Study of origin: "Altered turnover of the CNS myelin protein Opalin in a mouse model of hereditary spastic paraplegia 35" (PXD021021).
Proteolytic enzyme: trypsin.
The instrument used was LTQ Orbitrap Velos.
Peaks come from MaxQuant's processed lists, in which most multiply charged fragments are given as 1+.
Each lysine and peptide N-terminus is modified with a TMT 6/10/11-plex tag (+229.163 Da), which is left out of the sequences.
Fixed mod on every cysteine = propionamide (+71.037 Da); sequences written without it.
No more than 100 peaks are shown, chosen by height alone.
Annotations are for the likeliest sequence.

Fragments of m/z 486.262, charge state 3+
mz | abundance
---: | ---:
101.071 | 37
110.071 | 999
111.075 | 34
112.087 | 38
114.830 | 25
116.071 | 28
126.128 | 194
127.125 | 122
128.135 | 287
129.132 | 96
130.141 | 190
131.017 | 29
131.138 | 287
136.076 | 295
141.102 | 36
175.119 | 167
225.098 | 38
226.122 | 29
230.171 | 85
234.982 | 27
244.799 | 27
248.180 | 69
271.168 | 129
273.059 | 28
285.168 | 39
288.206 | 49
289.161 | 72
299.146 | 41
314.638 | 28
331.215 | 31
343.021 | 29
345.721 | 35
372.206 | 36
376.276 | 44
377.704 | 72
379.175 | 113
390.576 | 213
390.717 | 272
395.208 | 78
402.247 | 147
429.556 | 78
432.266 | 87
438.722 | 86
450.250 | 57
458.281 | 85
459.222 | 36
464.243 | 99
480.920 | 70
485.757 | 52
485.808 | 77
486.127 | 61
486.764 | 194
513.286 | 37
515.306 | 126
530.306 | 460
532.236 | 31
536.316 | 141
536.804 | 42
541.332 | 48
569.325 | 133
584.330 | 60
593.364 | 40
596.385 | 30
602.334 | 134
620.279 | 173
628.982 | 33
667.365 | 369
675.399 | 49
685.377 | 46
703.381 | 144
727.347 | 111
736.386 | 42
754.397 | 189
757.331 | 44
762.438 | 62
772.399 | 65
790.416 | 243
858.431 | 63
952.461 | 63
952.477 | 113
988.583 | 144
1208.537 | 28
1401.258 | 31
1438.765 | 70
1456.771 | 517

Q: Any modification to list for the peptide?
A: Nope.

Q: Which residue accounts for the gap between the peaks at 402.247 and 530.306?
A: For a gap of 128.059, the match is glutamine (Q), with residue mass 128.059.

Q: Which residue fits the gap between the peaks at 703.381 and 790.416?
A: The two peaks differ by 87.035; this matches serine (S), residue mass 87.032.

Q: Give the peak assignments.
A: 110.071 = immonium H; 1456.771 = precursor; 530.306 = y4; 667.365 = y5; 128.135 = tag reporter; 131.138 = tag reporter; 790.416 = b6; 126.128 = tag reporter; 130.141 = tag reporter; 754.397 = y6; 175.119 = y1; 402.247 = y3; 703.381 = b5; 602.334 = b4; 515.306 = b3; 127.125 = tag reporter; 464.243 = b7 2+; 129.132 = tag reporter; 230.171 = intact tag; 458.281 = b2; 377.704 = y6 2+; 772.399 = b6-H2O; 584.330 = b4-H2O; 288.206 = y2; 685.377 = b5-H2O; 736.386 = y6-H2O; 112.087 = immonium R-NH3; 225.098 = internal SH; 101.071 = immonium Q; 513.286 = y4-NH3; 111.075 = immonium H M+1

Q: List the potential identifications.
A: LDGSTSHQNLR (almost certain, 99%)

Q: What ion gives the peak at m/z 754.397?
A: The peak at m/z 754.397 belongs to y6, i.e. the last 6 residues (SHQNLR), charge 1+.

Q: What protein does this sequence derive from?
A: Fibronectin type III and SPRY domain-containing protein 1 (Fsd1, Q7TPM6), residues 272 to 282.

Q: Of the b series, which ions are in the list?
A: b2, b3, b4, b5, b6 and b7.